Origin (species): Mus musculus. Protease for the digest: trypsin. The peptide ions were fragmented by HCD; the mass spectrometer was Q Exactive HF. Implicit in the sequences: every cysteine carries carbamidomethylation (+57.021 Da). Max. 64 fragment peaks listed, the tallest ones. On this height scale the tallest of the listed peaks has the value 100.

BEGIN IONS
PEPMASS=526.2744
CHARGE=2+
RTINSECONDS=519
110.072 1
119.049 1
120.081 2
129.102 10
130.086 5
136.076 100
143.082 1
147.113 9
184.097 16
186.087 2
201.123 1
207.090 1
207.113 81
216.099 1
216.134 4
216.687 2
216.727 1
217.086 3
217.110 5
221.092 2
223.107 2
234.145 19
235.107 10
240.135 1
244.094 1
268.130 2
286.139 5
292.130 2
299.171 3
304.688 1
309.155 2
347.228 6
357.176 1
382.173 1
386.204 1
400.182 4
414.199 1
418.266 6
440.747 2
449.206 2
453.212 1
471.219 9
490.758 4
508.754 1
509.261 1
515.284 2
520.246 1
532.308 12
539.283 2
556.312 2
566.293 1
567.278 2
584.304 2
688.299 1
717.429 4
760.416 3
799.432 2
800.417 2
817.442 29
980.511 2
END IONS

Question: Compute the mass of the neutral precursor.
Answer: The expression (m/z − 1.00728) × 2 evaluates to 1050.534 Da.

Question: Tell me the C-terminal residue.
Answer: Lysine, symbol K.

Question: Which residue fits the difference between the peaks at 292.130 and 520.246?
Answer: The distance between the peaks is 228.116, which fits the residue mass of lysine (K) with succinylation, 228.111.

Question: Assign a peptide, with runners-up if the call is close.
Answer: AYGK(+100.02)NALSK
Estimated confidence: almost certain, 99%
Runners-up: n/a

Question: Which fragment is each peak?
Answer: imm Y = 136.076, a2 = 207.113, y7 = 817.442, y2 = 234.145, y5 = 532.308, b2 = 235.107, y1-H2O = 129.102, GK(+100.02)NA internal = 471.219, y1 = 147.113, y3 = 347.228, y4 = 418.266, y1-NH3 = 130.086, GK(+100.02) internal = 286.139, GK(+100.02)N internal = 400.182, y8 2+ = 490.758, y2-H2O = 216.134, NAL internal = 299.171, y6 = 760.416, y5-NH3 = 515.284, NA internal = 186.087, y8 = 980.511, y7-H2O = 799.432, YG internal = 221.092, YGK(+100.02) internal = 449.206, b3 = 292.130, y7-NH3 = 800.417, y4-NH3 2+ = 201.123, K(+100.02)NA internal = 414.199, NALS internal = 386.204, b4 = 520.246, b6-NH3 = 688.299

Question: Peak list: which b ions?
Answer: b2, b3 and b4.

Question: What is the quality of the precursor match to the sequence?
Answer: Compared with the calculated m/z (526.2746), the error amounts to -0.3 ppm.

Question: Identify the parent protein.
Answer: Methylglutaconyl-CoA hydratase, mitochondrial (Auh, Q9JLZ3), residues 72 to 80.

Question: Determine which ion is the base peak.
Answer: The peak at m/z 136.076 is the ion imm Y, which here means the immonium ion of tyrosine.